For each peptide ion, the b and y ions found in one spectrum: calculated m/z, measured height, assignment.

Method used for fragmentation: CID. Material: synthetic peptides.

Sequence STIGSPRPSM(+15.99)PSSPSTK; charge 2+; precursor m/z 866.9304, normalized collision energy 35
248.16: I = 11 [y2]
302.17: I = 8 [b3]
335.19: I = 77 [y3]
359.19: I = 33 [b4]
425.70: I = 19 [y8(2+)]
432.25: I = 905 [y4]
446.22: I = 28 [b5]
469.22: I = 9 [y9(2+)]
517.74: I = 13 [y10(2+)]
519.28: I = 243 [y5]
543.28: I = 21 [b6]
564.28: I = 11 [b11(2+)]
595.80: I = 28 [y11(2+)]
606.31: I = 58 [y6]
644.32: I = 240 [y12(2+)]
651.31: I = 21 [b13(2+)]
687.84: I = 134 [y13(2+)]
699.38: I = 449 [b7]
699.84: I = 449 [b14(2+)]
703.36: I = 863 [y7]
716.35: I = 358 [y14(2+)]
743.35: I = 69 [b15(2+)]
772.89: I = 390 [y15(2+)]
793.88: I = 193 [b16(2+)]
796.43: I = 87 [b8]
823.41: I = 240 [y16(2+)]
850.40: I = 773 [y8]
883.46: I = 76 [b9]
937.43: I = 11 [y9]
1030.50: I = 1000 [b10]
1034.48: I = 257 [y10]
1127.55: I = 84 [b11]
1190.58: I = 17 [y11]
1214.58: I = 243 [b12]
1287.64: I = 218 [y12]
1301.62: I = 708 [b13]
1374.67: I = 30 [y13]
1431.69: I = 130 [y14]
1485.70: I = 70 [b15]
1586.75: I = 153 [b16]

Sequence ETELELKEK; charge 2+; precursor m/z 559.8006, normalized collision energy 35
231.10: I = 103 [b2]
259.17: I = 34 [y4(2+)]
276.16: I = 248 [y2]
360.14: I = 130 [b3]
380.23: I = 247 [y6(2+)]
404.25: I = 389 [y3]
444.76: I = 298 [y7(2+)]
473.22: I = 67 [b4]
486.75: I = 28 [b8(2+)]
495.28: I = 857 [y8(2+)]
517.33: I = 943 [y4]
602.27: I = 134 [b5]
646.38: I = 1000 [y5]
715.35: I = 109 [b6]
759.46: I = 748 [y6]
843.45: I = 53 [b7]
888.50: I = 670 [y7]
972.49: I = 307 [b8]
989.55: I = 23 [y8]

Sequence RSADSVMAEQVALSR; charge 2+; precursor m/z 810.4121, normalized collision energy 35
244.14: I = 7 [b2]
262.15: I = 10 [y2]
315.18: I = 30 [b3]
374.18: I = 12 [b7(2+)]
375.24: I = 17 [y3]
409.69: I = 11 [b8(2+)]
430.20: I = 596 [b4]
437.24: I = 1 [y8(2+)]
446.27: I = 20 [y4]
474.22: I = 28 [b9(2+)]
502.76: I = 6 [y9(2+)]
517.24: I = 19 [b5]
538.25: I = 24 [b10(2+)]
545.34: I = 22 [y5]
552.30: I = 2 [y10(2+)]
587.78: I = 67 [b11(2+)]
595.81: I = 10 [y11(2+)]
616.30: I = 47 [b6]
623.30: I = 20 [b12(2+)]
653.33: I = 3 [y12(2+)]
673.40: I = 160 [y6]
679.84: I = 8 [b13(2+)]
688.85: I = 14 [y13(2+)]
723.36: I = 10 [b14(2+)]
732.36: I = 8 [y14(2+)]
747.35: I = 63 [b7]
802.44: I = 693 [y7]
818.38: I = 33 [b8]
873.48: I = 42 [y8]
947.43: I = 144 [b9]
1004.52: I = 70 [y9]
1075.48: I = 63 [b10]
1103.59: I = 47 [y10]
1174.55: I = 59 [b11]
1190.62: I = 1000 [y11]
1245.59: I = 54 [b12]
1305.65: I = 34 [y12]
1358.67: I = 42 [b13]
1376.68: I = 36 [y13]
1445.71: I = 78 [b14]
1463.72: I = 96 [y14]

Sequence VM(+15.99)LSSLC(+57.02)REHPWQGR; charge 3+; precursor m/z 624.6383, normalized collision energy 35
175.12: I = 2 [y1]
180.60: I = 1 [y3(2+)]
232.14: I = 9 [y2]
247.11: I = 67 [b2]
273.64: I = 2 [y4(2+)]
322.17: I = 87 [y5(2+)]
360.20: I = 36 [b3]
360.20: I = 36 [y3]
390.70: I = 19 [y6(2+)]
447.23: I = 17 [b4]
455.22: I = 6 [y7(2+)]
482.24: I = 7 [b8(2+)]
533.27: I = 27 [y8(2+)]
534.26: I = 24 [b5]
546.28: I = 58 [y4]
613.29: I = 111 [y9(2+)]
615.29: I = 475 [b10(2+)]
643.33: I = 250 [y5]
647.34: I = 14 [b6]
663.82: I = 4 [b11(2+)]
669.83: I = 56 [y10(2+)]
713.34: I = 169 [y11(2+)]
756.86: I = 453 [b12(2+)]
756.86: I = 453 [y12(2+)]
780.39: I = 27 [y6]
807.37: I = 9 [b7]
813.40: I = 1000 [y13(2+)]
820.89: I = 33 [b13(2+)]
849.40: I = 14 [b14(2+)]
886.92: I = 57 [y14(2+)]
909.43: I = 9 [y7]
963.48: I = 8 [b8]
1065.53: I = 5 [y8]
1092.52: I = 15 [b9]
1229.58: I = 32 [b10]
1338.65: I = 1 [y10]

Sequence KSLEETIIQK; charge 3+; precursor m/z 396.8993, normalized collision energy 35
138.09: I = 1 [y2(2+)]
147.11: I = 93 [y1]
165.11: I = 2 [b3(2+)]
194.63: I = 44 [y3(2+)]
216.13: I = 21 [b2]
229.63: I = 21 [b4(2+)]
251.17: I = 122 [y4(2+)]
275.17: I = 55 [y2]
294.16: I = 52 [b5(2+)]
301.70: I = 120 [y5(2+)]
329.22: I = 33 [b3]
344.68: I = 134 [b6(2+)]
366.22: I = 58 [y6(2+)]
388.26: I = 1000 [y3]
430.74: I = 19 [y7(2+)]
457.76: I = 171 [b8(2+)]
458.26: I = 171 [b4]
487.28: I = 33 [y8(2+)]
501.34: I = 213 [y4]
521.79: I = 312 [b9(2+)]
530.80: I = 59 [y9(2+)]
587.30: I = 87 [b5]
602.39: I = 83 [y5]
688.35: I = 183 [b6]
731.43: I = 8 [y6]
801.44: I = 36 [b7]
860.47: I = 1 [y7]
914.52: I = 3 [b8]

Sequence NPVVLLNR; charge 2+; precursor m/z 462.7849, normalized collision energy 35
175.12: I = 25 [y1]
212.10: I = 181 [b2]
258.17: I = 3 [y4(2+)]
289.16: I = 229 [y2]
307.70: I = 9 [y5(2+)]
311.17: I = 460 [b3]
357.24: I = 76 [y6(2+)]
402.25: I = 498 [y3]
405.76: I = 386 [y7(2+)]
410.24: I = 346 [b4]
515.33: I = 943 [y4]
523.32: I = 190 [b5]
614.40: I = 1000 [y5]
636.41: I = 108 [b6]
713.47: I = 261 [y6]
750.45: I = 14 [b7]
810.52: I = 8 [y7]

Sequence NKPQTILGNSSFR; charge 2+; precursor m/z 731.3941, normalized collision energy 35
243.15: I = 39 [b2]
322.19: I = 7 [y2]
334.16: I = 1 [y6(2+)]
340.20: I = 3 [b3]
398.24: I = 10 [b7(2+)]
409.22: I = 13 [y3]
447.25: I = 2 [y8(2+)]
468.26: I = 12 [b4]
483.77: I = 2 [b9(2+)]
496.25: I = 63 [y4]
527.29: I = 4 [b10(2+)]
569.30: I = 15 [b5]
570.80: I = 4 [b11(2+)]
610.29: I = 467 [y5]
610.33: I = 467 [y11(2+)]
644.34: I = 3 [b12(2+)]
667.32: I = 221 [y6]
674.37: I = 112 [y12(2+)]
682.39: I = 71 [b6]
780.40: I = 256 [y7]
795.47: I = 51 [b7]
852.49: I = 10 [b8]
893.48: I = 91 [y8]
966.54: I = 12 [b9]
994.53: I = 153 [y9]
1053.57: I = 7 [b10]
1122.59: I = 40 [y10]
1140.60: I = 7 [b11]
1219.64: I = 1000 [y11]
1287.67: I = 9 [b12]
1347.74: I = 1 [y12]

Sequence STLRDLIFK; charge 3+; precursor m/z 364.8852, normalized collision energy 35
147.11: I = 9 [y1]
189.09: I = 143 [b2]
204.14: I = 16 [y3(2+)]
229.64: I = 16 [b4(2+)]
260.68: I = 8 [y4(2+)]
287.15: I = 22 [b5(2+)]
294.18: I = 81 [y2]
302.17: I = 5 [b3]
318.19: I = 6 [y5(2+)]
343.70: I = 77 [b6(2+)]
396.24: I = 72 [y6(2+)]
400.24: I = 19 [b7(2+)]
407.27: I = 127 [y3]
452.78: I = 1000 [y7(2+)]
458.27: I = 7 [b4]
473.77: I = 8 [b8(2+)]
503.31: I = 145 [y8(2+)]
520.35: I = 11 [y4]
573.30: I = 8 [b5]
635.38: I = 12 [y5]
686.38: I = 21 [b6]
799.47: I = 3 [b7]

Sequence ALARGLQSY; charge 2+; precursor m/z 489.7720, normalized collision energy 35
182.08: I = 247 [y1]
185.13: I = 75 [b2]
256.17: I = 13 [b3]
269.11: I = 700 [y2]
355.72: I = 36 [b7(2+)]
362.19: I = 11 [y6(2+)]
397.17: I = 167 [y3]
399.24: I = 265 [b8(2+)]
412.27: I = 83 [b4]
454.25: I = 22 [y8(2+)]
469.29: I = 18 [b5]
510.26: I = 7 [y4]
567.28: I = 41 [y5]
582.37: I = 293 [b6]
710.43: I = 1000 [b7]
723.38: I = 47 [y6]
794.42: I = 248 [y7]
797.46: I = 295 [b8]
907.50: I = 2 [y8]

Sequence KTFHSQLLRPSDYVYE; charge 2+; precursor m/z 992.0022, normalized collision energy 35
311.12: I = 46 [y2]
377.22: I = 18 [b3]
410.19: I = 18 [y3]
478.27: I = 15 [b8(2+)]
514.28: I = 62 [b4]
556.32: I = 27 [b9(2+)]
571.28: I = 29 [y9(2+)]
573.26: I = 58 [y4]
601.31: I = 68 [b5]
648.36: I = 53 [b11(2+)]
688.28: I = 74 [y5]
705.88: I = 197 [b12(2+)]
729.37: I = 79 [b6]
735.37: I = 44 [y12(2+)]
775.31: I = 23 [y6]
787.41: I = 273 [b13(2+)]
803.90: I = 146 [y13(2+)]
836.94: I = 760 [b14(2+)]
842.45: I = 71 [b7]
872.37: I = 230 [y7]
877.43: I = 135 [y14(2+)]
918.48: I = 1000 [b15(2+)]
927.95: I = 538 [y15(2+)]
955.54: I = 213 [b8]
1028.47: I = 191 [y8]
1111.64: I = 387 [b9]
1141.55: I = 172 [y9]
1208.69: I = 20 [b10]
1254.64: I = 79 [y10]
1295.72: I = 22 [b11]
1382.70: I = 44 [y11]
1410.75: I = 167 [b12]
1469.73: I = 151 [y12]
1573.81: I = 19 [b13]
1606.79: I = 58 [y13]
1672.88: I = 19 [b14]
1753.85: I = 24 [y14]
1854.90: I = 14 [y15]

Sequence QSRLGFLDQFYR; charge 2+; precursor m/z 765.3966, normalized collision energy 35
338.18: I = 40 [y2]
345.19: I = 3 [b6(2+)]
372.20: I = 22 [b3]
401.73: I = 1 [b7(2+)]
421.21: I = 1 [y6(2+)]
459.25: I = 1 [b8(2+)]
485.25: I = 44 [y3]
485.28: I = 44 [b4]
523.26: I = 11 [y8(2+)]
523.27: I = 11 [b9(2+)]
542.30: I = 11 [b5]
613.31: I = 1000 [y4]
657.85: I = 74 [y10(2+)]
678.34: I = 5 [b11(2+)]
689.37: I = 29 [b6]
701.37: I = 59 [y11(2+)]
728.34: I = 92 [y5]
802.46: I = 32 [b7]
841.42: I = 66 [y6]
917.48: I = 899 [b8]
988.49: I = 40 [y7]
1045.51: I = 133 [y8]
1045.54: I = 133 [b9]
1158.59: I = 111 [y9]
1192.61: I = 36 [b10]
1314.70: I = 1 [y10]
1355.67: I = 47 [b11]
1401.73: I = 2 [y11]

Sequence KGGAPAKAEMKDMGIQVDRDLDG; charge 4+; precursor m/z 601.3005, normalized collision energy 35
186.12: I = 7 [b2]
191.07: I = 51 [y2]
204.13: I = 6 [b7(3+)]
206.12: I = 5 [b5(2+)]
227.81: I = 14 [b8(3+)]
241.64: I = 7 [b6(2+)]
243.15: I = 12 [b3]
270.82: I = 5 [b9(3+)]
288.14: I = 12 [y5(2+)]
304.15: I = 35 [y3]
305.69: I = 17 [b7(2+)]
314.18: I = 58 [b4]
314.50: I = 58 [b10(3+)]
341.21: I = 76 [b8(2+)]
345.66: I = 15 [y6(2+)]
357.20: I = 43 [b11(3+)]
395.19: I = 94 [y7(2+)]
395.54: I = 94 [b12(3+)]
405.73: I = 54 [b9(2+)]
411.24: I = 38 [b5]
419.18: I = 22 [y4]
439.22: I = 55 [b13(3+)]
458.23: I = 25 [b14(3+)]
459.22: I = 111 [y8(2+)]
471.25: I = 122 [b10(2+)]
482.27: I = 141 [b6]
487.90: I = 54 [y13(3+)]
495.92: I = 284 [b15(3+)]
515.76: I = 77 [y9(2+)]
531.59: I = 26 [y14(3+)]
535.29: I = 205 [b11(2+)]
538.61: I = 442 [b16(3+)]
544.27: I = 88 [y10(2+)]
571.63: I = 271 [b17(3+)]
592.81: I = 524 [b12(2+)]
609.79: I = 21 [y11(2+)]
610.37: I = 128 [b7]
640.98: I = 45 [y17(3+)]
658.33: I = 84 [b13(2+)]
662.01: I = 113 [b19(3+)]
664.66: I = 152 [y18(3+)]
681.40: I = 24 [b8]
686.84: I = 125 [b14(2+)]
690.31: I = 490 [y6]
697.01: I = 47 [y19(3+)]
720.69: I = 76 [y20(3+)]
731.35: I = 89 [y13(2+)]
738.05: I = 1000 [b21(3+)]
739.69: I = 110 [y21(3+)]
743.38: I = 688 [b15(2+)]
758.70: I = 850 [y22(3+)]
776.39: I = 155 [b22(3+)]
789.37: I = 686 [y7]
796.87: I = 57 [y14(2+)]
807.41: I = 207 [b16(2+)]
810.45: I = 42 [b9]
861.40: I = 107 [y15(2+)]
896.91: I = 220 [y16(2+)]
914.46: I = 13 [b18(2+)]
917.43: I = 300 [y8]
941.49: I = 23 [b10]
960.96: I = 26 [y17(2+)]
992.51: I = 2 [b19(2+)]
996.48: I = 17 [y18(2+)]
1030.52: I = 69 [y9]
1045.01: I = 13 [y19(2+)]
1069.58: I = 15 [b11]
1087.54: I = 15 [y10]
1184.61: I = 1 [b12]
1218.58: I = 3 [y11]
1315.65: I = 1 [b13]
1333.61: I = 6 [y12]
1372.67: I = 1 [b14]